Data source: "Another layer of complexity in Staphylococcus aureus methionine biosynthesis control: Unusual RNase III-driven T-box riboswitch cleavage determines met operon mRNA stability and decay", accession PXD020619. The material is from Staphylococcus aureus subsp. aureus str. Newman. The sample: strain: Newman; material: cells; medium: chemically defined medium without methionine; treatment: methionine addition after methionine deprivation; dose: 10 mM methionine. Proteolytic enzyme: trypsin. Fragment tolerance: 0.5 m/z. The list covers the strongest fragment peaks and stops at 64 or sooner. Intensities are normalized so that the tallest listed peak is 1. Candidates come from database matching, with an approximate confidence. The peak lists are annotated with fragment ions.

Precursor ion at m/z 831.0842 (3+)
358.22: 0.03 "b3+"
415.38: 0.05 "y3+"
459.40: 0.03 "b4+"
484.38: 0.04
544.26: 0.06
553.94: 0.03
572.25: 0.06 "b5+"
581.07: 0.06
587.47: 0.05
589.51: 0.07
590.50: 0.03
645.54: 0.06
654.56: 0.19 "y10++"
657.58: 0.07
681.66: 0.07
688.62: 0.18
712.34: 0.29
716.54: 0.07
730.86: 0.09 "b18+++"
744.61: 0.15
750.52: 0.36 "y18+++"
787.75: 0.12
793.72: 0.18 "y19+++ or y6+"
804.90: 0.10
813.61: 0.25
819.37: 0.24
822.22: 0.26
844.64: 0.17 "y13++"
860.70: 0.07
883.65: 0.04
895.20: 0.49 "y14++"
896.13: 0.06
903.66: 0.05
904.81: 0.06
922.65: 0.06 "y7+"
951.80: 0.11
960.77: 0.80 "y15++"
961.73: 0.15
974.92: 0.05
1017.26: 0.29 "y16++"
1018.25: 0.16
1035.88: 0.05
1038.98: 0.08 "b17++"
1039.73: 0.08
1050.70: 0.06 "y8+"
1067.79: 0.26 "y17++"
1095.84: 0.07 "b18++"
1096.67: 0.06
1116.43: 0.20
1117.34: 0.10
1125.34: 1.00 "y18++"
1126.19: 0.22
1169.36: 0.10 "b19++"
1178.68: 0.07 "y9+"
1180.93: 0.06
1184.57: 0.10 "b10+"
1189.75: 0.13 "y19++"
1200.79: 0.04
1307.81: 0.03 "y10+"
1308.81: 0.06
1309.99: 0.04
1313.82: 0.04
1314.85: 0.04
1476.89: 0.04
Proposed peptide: LEDTLMTHQDEQQEK(+8)IELFK(+8), probability 99%
PTMs: a heavy SILAC label on K15 and a heavy SILAC label on K20; Elemental formula: C95[13C]12H171N23[15N]4O38S; Calculated mass: 2490.2283 Da; Precursor mass error: +1.0 ppm; Intensity explained: 54%; Bonds covered: 14 of 19; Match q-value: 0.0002; From protein: DNA polymerase I (polA, A0A0H3K8Y7); Residues: 256-275; Organism: Staphylococcus aureus; Neutral mass: 2490.231 Da